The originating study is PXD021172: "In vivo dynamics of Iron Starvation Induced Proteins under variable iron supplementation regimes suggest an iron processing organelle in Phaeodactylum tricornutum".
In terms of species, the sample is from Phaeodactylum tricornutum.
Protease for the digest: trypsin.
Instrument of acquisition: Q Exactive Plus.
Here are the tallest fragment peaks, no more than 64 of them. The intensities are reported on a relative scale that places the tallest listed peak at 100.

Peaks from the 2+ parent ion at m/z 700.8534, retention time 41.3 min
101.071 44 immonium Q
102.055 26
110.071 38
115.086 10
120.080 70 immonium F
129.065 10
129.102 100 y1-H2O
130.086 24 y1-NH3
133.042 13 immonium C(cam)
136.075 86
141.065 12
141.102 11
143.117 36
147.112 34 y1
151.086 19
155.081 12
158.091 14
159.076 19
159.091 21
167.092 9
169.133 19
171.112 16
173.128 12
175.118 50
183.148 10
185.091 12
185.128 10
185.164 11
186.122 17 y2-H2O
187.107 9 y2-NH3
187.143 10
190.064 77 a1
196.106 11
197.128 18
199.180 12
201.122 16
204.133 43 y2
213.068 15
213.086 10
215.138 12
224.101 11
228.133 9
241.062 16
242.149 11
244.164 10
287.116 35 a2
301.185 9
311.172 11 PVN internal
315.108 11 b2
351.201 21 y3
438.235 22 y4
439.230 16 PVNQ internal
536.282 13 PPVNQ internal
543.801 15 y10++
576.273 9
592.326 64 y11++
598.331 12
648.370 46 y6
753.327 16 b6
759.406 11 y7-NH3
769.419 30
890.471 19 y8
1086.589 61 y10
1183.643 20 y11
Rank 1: (+57.02)-C(+57.02)PPVNQPLSFGK (90%)
Modified residues: carbamidomethylation on the N-terminus and carbamidomethylation on C1
Molecular formula: C62H97N17O18S
Theoretical neutral mass: 1399.6918 Da
Error: +0.3 ppm
Protein: Rieske domain-containing protein (PTTT1_LOCUS2448, A0A8J9X0V7)
Measured neutral mass: 1399.692 Da
Stretches of unproven order: P3-V4, N5-Q6, P7-L8